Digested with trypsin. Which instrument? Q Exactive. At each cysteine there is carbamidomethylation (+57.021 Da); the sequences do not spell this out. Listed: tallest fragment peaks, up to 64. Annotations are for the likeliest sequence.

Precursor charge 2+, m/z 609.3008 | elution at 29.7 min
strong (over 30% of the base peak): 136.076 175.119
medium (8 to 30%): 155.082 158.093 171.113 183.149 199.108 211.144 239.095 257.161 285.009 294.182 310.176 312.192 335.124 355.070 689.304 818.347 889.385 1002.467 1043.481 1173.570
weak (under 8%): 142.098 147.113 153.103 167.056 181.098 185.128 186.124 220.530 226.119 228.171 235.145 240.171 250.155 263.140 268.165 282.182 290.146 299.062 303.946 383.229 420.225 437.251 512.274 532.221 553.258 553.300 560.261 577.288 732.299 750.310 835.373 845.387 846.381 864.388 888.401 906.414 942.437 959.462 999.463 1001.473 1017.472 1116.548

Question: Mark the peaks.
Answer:
m/z 175.12: y1 +R
m/z 290.15: y2 +D
m/z 577.29: y4 +MR
m/z 835.37: y6 +EE
m/z 906.41: y7 +A
m/z 1116.55: y9 +PL
m/z 199.11: b2 +TP
m/z 312.19: b3 +L
m/z 383.23: b4 +A
m/z 512.27: b5 +E
m/z 1043.48: b9
m/z 158.09: y1-NH3
m/z 560.26: y4-NH3
m/z 689.30: y5-NH3
m/z 818.35: y6-NH3
m/z 888.40: y7-H2O
m/z 889.39: y7-NH3
m/z 1002.47: y8-NH3
m/z 181.10: b2-H2O
m/z 294.18: b3-H2O
m/z 171.11: a2
m/z 183.15: PL-CO internal
m/z 185.13: LA internal
m/z 211.14: PL internal
m/z 282.18: PLA internal
m/z 532.22: EMRD internal

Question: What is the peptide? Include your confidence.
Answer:
- TPLAEEMRDR [confident]

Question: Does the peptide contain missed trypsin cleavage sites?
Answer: Missed cleavage count: 1; located after R8.

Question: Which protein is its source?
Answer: Apolipoprotein A-I (APOA1, A0A9L0RR06), residues 150 to 159.